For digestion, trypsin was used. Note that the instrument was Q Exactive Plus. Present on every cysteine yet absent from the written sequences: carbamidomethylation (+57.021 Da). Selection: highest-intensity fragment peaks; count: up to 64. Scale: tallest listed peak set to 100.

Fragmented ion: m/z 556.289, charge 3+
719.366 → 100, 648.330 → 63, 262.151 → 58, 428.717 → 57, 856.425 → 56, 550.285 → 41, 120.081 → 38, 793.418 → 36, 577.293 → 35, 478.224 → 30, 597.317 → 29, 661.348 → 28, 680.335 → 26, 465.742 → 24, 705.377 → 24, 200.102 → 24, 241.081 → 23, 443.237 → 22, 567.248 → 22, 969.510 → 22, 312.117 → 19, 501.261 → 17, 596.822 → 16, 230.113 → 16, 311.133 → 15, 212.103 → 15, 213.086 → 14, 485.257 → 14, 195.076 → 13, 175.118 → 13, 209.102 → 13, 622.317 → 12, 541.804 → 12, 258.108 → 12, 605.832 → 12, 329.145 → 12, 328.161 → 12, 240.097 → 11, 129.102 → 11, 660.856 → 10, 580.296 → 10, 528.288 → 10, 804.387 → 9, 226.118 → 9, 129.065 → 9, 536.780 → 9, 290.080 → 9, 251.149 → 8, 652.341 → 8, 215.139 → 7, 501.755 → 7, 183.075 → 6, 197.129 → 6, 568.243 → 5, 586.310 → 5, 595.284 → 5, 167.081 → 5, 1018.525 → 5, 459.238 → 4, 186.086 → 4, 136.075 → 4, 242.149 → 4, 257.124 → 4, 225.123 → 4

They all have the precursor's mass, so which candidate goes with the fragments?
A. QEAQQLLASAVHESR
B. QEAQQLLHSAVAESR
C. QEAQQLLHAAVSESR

Option C: QEAQQLLHAAVSESR.

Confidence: 0.99
Assigned peaks: 175.118 [y1]; 200.102 [AQ internal]; 209.102 [HA internal]; 230.113 [a2]; 240.097 [b2-H2O]; 241.081 [b2-NH3]; 242.149 [QL internal]; 251.149 [LH internal]; 257.124 [QQ internal]; 258.108 [b2]; 262.151 [y2]; 311.133 [b3-H2O]; 312.117 [b3-NH3]; 328.161 [AQQ internal]; 329.145 [b3]; 428.717 [y8++]; 465.742 [b8-H2O++]; 478.224 [y4]; 485.257 [y9++]; 501.261 [b9-H2O++]; 501.755 [b9-NH3++]; 536.780 [b10-H2O++]; 541.804 [y10++]; 550.285 [parent-H2O+++]; 567.248 [b5-H2O]; 577.293 [y5]; 586.310 [b11-H2O++]; 596.822 [y11-H2O++]; 597.317 [y11-NH3++]; 605.832 [y11++]; 648.330 [y6]; 660.856 [y12-H2O++]; 661.348 [y12-NH3++]; 680.335 [b6-H2O]; 705.377 [y13++]; 719.366 [y7]; 793.418 [b7-H2O]; 856.425 [y8]; 969.510 [y9]